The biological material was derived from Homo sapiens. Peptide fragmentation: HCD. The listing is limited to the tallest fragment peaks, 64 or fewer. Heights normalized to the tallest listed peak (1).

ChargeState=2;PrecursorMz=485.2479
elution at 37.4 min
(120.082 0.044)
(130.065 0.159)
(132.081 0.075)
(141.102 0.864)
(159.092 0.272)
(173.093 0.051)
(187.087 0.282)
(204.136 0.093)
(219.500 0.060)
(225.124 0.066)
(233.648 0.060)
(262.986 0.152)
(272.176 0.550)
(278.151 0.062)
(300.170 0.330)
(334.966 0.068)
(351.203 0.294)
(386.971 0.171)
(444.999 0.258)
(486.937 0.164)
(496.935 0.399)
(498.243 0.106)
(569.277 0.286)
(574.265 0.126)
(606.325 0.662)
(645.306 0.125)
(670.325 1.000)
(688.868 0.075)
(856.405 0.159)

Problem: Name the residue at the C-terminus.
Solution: It is lysine (K).

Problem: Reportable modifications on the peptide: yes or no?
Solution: Yes - oxidation on M5.

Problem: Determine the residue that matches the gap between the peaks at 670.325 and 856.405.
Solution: Here the gap is 186.080, a match for tryptophan (W) with its residue mass of 186.079.

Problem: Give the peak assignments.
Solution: 670.325: y6, 606.325: y6-CH4SO, 272.176: a2, 300.170: b2, 351.203: y3, 569.277: y5, 159.092: imm W, 856.405: y7, 498.243: y4, 204.136: y2, 173.093: TA internal, 120.082: imm F

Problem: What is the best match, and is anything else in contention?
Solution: LWTAM(ox)FGK
Probability correct: 99%

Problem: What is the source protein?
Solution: Apoptosis-inducing factor 3 (AIFM3, Q96NN9), residues 513 to 520.